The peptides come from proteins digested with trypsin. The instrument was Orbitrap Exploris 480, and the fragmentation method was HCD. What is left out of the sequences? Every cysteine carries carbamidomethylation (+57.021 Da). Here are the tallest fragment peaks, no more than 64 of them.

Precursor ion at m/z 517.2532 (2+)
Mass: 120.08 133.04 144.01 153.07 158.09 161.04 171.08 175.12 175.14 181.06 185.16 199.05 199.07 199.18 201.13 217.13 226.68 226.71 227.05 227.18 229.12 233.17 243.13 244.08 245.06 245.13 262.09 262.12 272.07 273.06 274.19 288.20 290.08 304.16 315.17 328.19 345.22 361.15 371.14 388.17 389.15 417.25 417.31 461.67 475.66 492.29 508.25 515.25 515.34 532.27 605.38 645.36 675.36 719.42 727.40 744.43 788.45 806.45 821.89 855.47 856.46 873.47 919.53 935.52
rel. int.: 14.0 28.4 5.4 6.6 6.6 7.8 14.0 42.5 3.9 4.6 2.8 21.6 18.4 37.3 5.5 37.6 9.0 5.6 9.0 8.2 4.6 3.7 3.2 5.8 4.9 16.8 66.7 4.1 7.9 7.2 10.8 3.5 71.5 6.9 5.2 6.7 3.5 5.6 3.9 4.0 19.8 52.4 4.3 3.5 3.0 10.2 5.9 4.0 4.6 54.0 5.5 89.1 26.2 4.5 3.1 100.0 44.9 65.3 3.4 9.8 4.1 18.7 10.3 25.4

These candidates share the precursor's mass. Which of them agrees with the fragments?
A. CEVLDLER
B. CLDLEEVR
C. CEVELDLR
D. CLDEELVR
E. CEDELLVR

Result: A, CEVLDLER.

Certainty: 0.99
Annotation:
a1 133.04
y1-NH3 158.09
y1 175.12
internal-EV-CO 201.13
internal-EV 229.12
internal-LE 243.13
a2 262.09
b2-H2O 272.07
b2 290.08
y2 304.16
a3 361.15
b3-H2O 371.14
b3 389.15
y3 417.25
prec-H2O++ 508.25
y4-NH3 515.25
y4 532.27
y5 645.36
y6-NH3 727.40
y6 744.43
y7-H2O 855.47
y7 873.47